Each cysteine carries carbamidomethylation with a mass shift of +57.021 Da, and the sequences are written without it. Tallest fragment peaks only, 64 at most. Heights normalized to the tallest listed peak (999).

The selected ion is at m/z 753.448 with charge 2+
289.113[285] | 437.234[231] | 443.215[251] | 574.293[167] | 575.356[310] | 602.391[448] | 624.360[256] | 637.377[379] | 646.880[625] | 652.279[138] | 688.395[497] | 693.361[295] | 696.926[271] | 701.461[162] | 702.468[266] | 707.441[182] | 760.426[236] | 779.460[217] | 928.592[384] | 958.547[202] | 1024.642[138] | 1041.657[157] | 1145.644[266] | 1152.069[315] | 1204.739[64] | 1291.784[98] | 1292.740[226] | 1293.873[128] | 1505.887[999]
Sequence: ITSYLNLVDKIVK 0.99
PTMs: none; Formula: C70H120N16O20; Matched intensity: 26%; Cleavages seen: 5 of 12; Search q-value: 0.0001; Protein's organism: Flavobacterium johnsoniae
Labelled peaks:
m/z 602.391: y5+
m/z 701.461: y6+
m/z 928.592: y8+
m/z 1204.739: y10+
m/z 1291.784: y11+
m/z 1024.642: y9-NH3+
m/z 637.377: y11-H2O++
m/z 688.395: y12-NH3++

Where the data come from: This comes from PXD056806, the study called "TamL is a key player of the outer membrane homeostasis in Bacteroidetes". The specimen is from Flavobacterium johnsoniae. Experimental condition: medium: CYE medium. enzyme=trypsin. The instrument was timsTOF Pro.